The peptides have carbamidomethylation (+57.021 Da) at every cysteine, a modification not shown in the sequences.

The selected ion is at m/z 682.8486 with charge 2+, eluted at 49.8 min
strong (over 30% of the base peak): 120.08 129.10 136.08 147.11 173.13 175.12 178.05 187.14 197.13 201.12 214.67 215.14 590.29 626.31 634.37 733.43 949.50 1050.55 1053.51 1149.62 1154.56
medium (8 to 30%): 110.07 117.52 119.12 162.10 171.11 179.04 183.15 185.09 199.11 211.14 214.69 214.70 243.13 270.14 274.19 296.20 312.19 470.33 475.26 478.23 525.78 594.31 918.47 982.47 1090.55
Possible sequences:
  LPTASTCM[Oxidation]NLLK	0.99
Modified residues: oxidation on M8 | Mass error: -1.0 ppm | Explained intensity: 30% | Bond coverage: 6 of 11 | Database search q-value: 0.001 | From protein: Ubiquitin-protein ligase E3C (Ube3c, Q80U95) | Residues: 1045-1056
Assignments: 147.11 = y1; 634.37 = y5; 982.47 = y8; 1053.51 = y9; 1154.56 = y10; 626.31 = y11++; 211.14 = b2; 312.19 = b3; 129.10 = y1-H2O; 918.47 = y8-CH4SO; 1090.55 = y10-CH4SO; 594.31 = y11-CH4SO++; 183.15 = a2; 270.14 = internal-PTA

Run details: Sample origin: Mus musculus. Sample conditions: strain: mHippoE-2; material: hippocampal cell line lysate; extract: RNA pulldown, streptavidin-agarose, biotin elution. Proteolytic enzyme: trypsin. The spectra were recorded on Q Exactive HF.